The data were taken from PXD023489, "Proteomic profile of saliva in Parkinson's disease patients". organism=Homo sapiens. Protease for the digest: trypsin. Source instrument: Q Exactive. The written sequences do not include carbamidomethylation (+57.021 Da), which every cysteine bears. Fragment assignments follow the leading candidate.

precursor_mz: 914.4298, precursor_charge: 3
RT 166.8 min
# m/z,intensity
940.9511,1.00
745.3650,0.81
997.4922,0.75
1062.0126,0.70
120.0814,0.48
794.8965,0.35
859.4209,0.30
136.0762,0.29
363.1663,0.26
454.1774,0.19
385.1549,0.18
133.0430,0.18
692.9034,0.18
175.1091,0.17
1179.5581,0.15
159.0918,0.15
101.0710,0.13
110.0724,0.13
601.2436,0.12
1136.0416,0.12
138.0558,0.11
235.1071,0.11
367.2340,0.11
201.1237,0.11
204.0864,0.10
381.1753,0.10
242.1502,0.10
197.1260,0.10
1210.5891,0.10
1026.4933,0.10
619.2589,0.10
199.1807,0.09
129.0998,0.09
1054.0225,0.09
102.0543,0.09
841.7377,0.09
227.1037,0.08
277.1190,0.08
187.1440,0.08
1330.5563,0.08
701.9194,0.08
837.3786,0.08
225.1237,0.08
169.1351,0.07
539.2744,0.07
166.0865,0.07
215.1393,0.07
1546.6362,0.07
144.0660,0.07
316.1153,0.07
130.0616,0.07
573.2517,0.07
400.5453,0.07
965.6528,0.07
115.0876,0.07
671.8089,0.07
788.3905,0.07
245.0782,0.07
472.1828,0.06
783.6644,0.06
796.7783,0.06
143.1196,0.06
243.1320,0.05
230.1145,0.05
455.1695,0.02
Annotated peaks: 539.2744 y9++; 745.3650 y12++ +PWE; 794.8965 y13++ +V; 859.4209 y14++ +E; 940.9511 y15++ +Y; 997.4922 y16++ +I; 1062.0126 y17++ +E; 225.1237 b2+ +[Gln->pyro-Glu]-QL; 385.1549 b3+ +C; 472.1828 b4+ +S; 619.2589 b5+ +F; 454.1774 b4-H2O+; 601.2436 b5-H2O+; 197.1260 a2+; 201.1237 int. SL; 215.1393 int. EI-CO; 235.1071 int. SF; 243.1320 int. EI; 245.0782 int. ED; 277.1190 int. FE; 101.0710 imm Q; 102.0543 imm E; 120.0814 imm F; 133.0430 imm C(cam); 136.0762 imm Y; 159.0918 imm W
Sequence: [Gln->pyro-Glu]-QLCSFEIYEVPWEDRMSLVNSR
ID confidence: strong
Chemical formula: C121H181N31O38S2
Precursor mass error: +1.8 ppm
Bond coverage: 10 of 21
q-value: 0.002
Protein match: Cystatin-S (CST4, P01036)
Measured neutral mass: 2740.268 Da
Residues the ladder does not order: Q1-L2, P11-E13, D14-R22